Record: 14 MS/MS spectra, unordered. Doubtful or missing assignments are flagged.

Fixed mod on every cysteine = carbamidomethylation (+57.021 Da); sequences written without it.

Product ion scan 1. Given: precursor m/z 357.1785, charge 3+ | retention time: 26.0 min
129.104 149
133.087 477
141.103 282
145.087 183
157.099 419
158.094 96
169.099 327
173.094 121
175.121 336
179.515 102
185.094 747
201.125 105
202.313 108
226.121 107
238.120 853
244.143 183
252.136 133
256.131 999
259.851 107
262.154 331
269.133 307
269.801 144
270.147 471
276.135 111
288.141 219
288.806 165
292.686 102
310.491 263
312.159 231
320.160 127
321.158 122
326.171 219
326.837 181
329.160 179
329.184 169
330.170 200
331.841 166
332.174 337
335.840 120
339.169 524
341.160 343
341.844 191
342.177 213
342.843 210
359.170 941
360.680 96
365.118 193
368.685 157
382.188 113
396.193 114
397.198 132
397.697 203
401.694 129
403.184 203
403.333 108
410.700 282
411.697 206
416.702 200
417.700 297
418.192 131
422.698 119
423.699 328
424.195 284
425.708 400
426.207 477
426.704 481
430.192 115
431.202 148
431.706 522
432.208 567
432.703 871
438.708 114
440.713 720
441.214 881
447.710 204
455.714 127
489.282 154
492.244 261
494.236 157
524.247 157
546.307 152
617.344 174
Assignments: no ion series assigned
Putative peptide: not identified

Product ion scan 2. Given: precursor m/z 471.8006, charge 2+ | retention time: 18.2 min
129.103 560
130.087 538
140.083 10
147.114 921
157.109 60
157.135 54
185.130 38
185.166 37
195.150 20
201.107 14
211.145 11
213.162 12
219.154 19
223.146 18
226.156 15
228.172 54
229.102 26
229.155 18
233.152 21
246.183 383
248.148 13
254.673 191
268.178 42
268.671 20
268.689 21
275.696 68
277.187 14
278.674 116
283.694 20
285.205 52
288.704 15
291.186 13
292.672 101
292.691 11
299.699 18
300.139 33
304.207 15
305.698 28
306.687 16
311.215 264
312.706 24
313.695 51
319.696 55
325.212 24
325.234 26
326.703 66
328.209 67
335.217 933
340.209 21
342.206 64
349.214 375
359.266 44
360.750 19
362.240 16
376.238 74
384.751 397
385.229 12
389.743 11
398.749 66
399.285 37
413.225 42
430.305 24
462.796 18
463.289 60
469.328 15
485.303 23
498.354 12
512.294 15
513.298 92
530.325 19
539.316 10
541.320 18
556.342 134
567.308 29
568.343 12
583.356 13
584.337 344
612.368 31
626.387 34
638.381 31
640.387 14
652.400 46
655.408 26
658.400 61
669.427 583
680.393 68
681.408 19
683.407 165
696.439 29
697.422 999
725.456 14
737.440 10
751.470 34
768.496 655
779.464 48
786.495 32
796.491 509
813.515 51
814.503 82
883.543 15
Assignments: 129.103 (y1-H2O); 130.087 (y1-NH3); 147.114 (y1); 157.135 (int(AL-CO)); 185.130 (int(AL)); 185.166 (int(LV-CO)); 201.107 (int(PM-CO)); 213.162 (int(LV)); 226.156 (int(KP)); 228.172 (y2-H2O); 229.102 (int(PM)); 229.155 (y2-NH3); 246.183 (y2); 248.148 (b4-H2O++); 268.178 (b2-NH3); 285.205 (b2); 292.672 (b5++); 300.139 (int(PMA)); 340.209 (b6-H2O++); 349.214 (b6++); 359.266 (y3); 389.743 (b7-H2O++); 398.749 (b7++); 413.225 (int(PMAL)); 430.305 (y4); 462.796 (parent-H2O++); 463.289 (parent-NH3++); 485.303 (a4); 512.294 (int(PMALV)); 513.298 (b4); 556.342 (a5); 567.308 (b5-NH3); 584.337 (b5); 658.400 (y6); 669.427 (a6); 680.393 (b6-NH3); 697.422 (b6); 768.496 (a7); 779.464 (b7-NH3); 786.495 (y7); 796.491 (b7)
Putative peptide: RKPMALVK (90%)

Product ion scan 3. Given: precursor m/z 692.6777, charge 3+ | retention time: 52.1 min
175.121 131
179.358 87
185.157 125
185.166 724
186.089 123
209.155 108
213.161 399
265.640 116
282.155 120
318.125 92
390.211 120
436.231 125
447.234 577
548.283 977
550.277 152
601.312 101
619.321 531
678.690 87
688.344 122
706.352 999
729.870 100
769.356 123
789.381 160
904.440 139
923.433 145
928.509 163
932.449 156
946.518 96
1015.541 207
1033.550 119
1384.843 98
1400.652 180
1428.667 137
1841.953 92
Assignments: no ion series assigned
Putative peptide: unidentified

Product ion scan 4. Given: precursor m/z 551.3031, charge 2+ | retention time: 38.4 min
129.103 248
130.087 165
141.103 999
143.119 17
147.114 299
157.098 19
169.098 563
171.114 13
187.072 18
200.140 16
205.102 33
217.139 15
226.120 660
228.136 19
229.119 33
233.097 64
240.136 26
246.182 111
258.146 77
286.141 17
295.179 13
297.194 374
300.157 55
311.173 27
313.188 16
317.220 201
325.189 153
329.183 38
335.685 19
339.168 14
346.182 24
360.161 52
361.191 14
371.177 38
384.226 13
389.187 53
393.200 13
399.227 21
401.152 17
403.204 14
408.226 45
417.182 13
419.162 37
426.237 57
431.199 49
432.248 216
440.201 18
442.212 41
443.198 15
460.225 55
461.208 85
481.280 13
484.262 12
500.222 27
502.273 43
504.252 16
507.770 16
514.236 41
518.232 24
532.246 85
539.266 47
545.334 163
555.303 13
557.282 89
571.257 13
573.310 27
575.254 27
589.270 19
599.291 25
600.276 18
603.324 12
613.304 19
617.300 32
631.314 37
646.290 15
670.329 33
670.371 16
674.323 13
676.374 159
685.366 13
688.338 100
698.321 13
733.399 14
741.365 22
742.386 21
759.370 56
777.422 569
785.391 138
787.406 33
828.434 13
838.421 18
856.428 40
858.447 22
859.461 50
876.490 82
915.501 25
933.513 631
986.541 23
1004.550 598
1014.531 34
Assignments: no ion series assigned
Putative peptide: not identified

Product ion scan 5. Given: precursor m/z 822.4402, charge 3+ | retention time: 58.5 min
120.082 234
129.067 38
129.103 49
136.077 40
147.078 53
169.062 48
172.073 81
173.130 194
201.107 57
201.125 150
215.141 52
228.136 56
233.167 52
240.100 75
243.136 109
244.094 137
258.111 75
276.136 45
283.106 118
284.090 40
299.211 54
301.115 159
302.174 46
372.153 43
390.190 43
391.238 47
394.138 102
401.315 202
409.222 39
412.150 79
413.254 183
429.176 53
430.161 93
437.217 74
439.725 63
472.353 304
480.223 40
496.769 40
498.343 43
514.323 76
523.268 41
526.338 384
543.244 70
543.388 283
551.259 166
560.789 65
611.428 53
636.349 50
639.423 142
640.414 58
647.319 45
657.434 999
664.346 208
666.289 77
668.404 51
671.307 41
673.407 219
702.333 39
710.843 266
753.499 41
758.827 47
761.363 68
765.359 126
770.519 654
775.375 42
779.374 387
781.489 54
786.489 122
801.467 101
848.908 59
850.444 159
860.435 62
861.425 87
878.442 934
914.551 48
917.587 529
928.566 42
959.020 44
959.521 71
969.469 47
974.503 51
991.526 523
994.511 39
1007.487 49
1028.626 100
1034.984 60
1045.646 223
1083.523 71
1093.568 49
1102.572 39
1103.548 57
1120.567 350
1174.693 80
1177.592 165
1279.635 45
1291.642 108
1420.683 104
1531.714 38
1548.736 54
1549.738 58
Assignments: no ion series assigned
Putative peptide: no peptide assigned

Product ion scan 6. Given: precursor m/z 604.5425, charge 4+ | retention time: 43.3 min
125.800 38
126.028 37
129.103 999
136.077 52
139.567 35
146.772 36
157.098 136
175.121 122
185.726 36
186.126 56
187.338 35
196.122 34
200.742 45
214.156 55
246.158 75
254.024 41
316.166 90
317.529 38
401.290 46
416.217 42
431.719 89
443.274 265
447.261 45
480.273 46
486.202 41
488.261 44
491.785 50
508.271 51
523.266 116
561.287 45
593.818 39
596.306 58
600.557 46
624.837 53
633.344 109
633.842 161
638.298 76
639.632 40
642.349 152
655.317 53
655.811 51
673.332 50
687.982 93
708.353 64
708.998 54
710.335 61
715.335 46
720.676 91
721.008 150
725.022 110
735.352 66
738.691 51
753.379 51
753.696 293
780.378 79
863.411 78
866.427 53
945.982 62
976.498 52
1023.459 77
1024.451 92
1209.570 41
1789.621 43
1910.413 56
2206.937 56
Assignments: no ion series assigned
Putative peptide: no confident match

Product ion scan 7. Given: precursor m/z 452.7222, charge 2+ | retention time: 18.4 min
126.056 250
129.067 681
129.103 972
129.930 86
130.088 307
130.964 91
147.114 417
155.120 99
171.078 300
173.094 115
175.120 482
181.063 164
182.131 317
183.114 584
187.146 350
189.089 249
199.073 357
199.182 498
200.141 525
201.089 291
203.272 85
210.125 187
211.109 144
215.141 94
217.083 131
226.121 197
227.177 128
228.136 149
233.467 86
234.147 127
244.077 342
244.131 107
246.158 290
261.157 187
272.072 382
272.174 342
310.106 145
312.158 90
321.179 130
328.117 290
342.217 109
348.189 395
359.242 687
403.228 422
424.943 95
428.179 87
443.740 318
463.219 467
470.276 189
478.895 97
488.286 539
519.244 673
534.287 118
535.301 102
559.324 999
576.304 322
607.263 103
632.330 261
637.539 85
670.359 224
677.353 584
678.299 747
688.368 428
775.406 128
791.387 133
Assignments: 175.120 (y1); 189.089 (a2); 199.073 (b2-H2O); 217.083 (b2); 246.158 (y2); 328.117 (b3-H2O); 342.217 (y3-NH3); 359.242 (y3); 470.276 (y4-H2O); 488.286 (y4); 559.324 (y5); 670.359 (y6-H2O); 688.368 (y6); 775.406 (y7)
Putative peptide: ESEAELAR (99%)

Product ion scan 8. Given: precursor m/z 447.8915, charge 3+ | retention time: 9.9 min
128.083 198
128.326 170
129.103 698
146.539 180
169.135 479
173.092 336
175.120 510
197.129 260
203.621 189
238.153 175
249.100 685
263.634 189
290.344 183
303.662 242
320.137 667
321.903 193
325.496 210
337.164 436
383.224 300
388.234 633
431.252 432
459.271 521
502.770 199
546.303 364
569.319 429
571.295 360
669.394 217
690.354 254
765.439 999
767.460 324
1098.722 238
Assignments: 173.092 (a2); 175.120 (y1); 320.137 (b3-H2O); 388.234 (y4); 459.271 (y5); 502.770 (y11++); 546.303 (y6); 571.295 (y12++); 690.354 (y8)
Putative peptide: EAHRGTSGSAGGVR (98%)

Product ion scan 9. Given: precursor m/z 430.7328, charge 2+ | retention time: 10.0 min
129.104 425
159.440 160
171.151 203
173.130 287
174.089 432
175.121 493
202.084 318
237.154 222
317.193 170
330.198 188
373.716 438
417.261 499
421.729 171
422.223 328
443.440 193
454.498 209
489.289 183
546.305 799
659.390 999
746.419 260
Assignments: 174.089 (a2); 175.121 (y1); 202.084 (b2); 330.198 (y5++); 373.716 (y6++); 417.261 (y3); 421.729 (parent-H2O++); 422.223 (parent-NH3++); 546.305 (y4); 659.390 (y5); 746.419 (y6)
Putative peptide: NSIENKR (85%)

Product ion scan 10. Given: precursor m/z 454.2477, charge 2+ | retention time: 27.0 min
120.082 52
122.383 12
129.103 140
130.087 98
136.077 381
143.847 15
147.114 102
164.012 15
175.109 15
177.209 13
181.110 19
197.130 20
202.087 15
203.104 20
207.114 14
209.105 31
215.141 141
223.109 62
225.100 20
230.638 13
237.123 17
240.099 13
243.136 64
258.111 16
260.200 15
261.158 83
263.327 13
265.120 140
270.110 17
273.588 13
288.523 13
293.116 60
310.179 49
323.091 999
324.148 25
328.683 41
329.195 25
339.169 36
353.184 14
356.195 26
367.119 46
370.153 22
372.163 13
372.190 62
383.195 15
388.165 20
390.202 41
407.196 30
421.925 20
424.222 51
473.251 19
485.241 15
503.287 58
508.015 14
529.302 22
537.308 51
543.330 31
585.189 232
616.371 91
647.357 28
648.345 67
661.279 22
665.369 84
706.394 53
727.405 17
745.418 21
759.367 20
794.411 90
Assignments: 129.103 (y1-H2O); 130.087 (y1-NH3); 136.077 (imm(Y)); 147.114 (y1); 215.141 (a2); 243.136 (b2); 310.179 (y2); 353.184 (b3-H2O); 356.195 (int(QLN)); 407.196 (y3-NH3); 424.222 (y3); 485.241 (int(EQLN)); 537.308 (y4); 648.345 (y5-NH3); 665.369 (y5); 794.411 (y6)
Putative peptide: LEQLNYK (95%)

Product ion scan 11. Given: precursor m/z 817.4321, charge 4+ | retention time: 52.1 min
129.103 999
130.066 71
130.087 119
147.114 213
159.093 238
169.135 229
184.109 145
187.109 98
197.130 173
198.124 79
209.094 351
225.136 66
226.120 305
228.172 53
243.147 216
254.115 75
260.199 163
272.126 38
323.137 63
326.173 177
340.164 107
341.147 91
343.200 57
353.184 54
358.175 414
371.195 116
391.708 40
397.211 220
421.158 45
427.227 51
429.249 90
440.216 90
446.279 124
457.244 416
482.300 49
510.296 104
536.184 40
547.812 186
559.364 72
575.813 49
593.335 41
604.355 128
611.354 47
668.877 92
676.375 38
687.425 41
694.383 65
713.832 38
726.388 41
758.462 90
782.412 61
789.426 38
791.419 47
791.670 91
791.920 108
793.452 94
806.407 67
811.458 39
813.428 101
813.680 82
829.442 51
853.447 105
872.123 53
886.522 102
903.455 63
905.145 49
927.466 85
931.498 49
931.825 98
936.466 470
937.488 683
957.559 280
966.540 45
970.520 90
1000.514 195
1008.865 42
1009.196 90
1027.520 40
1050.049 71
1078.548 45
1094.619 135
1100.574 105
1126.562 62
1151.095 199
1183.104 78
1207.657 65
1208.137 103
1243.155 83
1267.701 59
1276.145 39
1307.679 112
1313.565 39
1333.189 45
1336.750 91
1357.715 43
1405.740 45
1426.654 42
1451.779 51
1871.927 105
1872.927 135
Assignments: no ion series assigned
Putative peptide: no peptide assigned

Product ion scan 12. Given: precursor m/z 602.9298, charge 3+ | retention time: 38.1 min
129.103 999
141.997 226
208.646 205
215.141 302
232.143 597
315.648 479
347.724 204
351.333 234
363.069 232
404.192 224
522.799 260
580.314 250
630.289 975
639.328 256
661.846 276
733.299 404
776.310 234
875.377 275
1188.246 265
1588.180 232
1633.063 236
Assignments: no ion series assigned
Putative peptide: unidentified

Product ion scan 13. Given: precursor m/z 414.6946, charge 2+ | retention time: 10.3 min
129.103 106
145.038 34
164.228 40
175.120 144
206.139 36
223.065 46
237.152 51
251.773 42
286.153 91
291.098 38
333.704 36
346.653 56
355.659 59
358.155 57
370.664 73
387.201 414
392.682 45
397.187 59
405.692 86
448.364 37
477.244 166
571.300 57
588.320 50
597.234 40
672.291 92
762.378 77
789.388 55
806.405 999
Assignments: no ion series assigned
Putative peptide: unassigned

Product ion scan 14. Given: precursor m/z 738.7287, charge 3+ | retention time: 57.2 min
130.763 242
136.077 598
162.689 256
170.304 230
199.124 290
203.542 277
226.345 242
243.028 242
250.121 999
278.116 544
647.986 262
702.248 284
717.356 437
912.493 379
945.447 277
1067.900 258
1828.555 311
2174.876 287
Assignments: no ion series assigned
Putative peptide: unknown

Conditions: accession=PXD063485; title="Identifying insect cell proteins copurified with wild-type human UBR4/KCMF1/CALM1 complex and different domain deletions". Sample from Trichoplusia ni. Sample details: strain: High Five cells; material: purified recombinant human UBR4/KCMF1/CALM1 complex with copurified insect proteins; extract: HisTrap affinity and size-exclusion purification. The proteins underwent trypsin digestion. MS2 spectra: HCD, acquired on Orbitrap Exploris 480.